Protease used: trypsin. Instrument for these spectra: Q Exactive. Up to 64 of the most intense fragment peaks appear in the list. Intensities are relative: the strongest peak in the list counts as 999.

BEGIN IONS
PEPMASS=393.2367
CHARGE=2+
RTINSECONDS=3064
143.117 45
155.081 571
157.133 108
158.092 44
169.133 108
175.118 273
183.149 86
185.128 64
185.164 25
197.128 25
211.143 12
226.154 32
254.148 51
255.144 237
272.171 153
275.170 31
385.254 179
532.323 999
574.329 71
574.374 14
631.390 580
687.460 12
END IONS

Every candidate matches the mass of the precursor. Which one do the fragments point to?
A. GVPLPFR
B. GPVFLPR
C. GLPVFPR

B, GPVFLPR. Totals of matched b and y ions: 3 for A, 7 for B and 2 for C.

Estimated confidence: 0.99
Fragment matches: b2 at 155.081; y1-NH3 at 158.092; int PV-CO at 169.133; y1 at 175.118; int LP-CO at 183.149; int PV at 197.128; int LP at 211.143; a3 at 226.154; b3 at 254.148; y2-NH3 at 255.144; y2 at 272.171; y3 at 385.254; y4 at 532.323; y5 at 631.390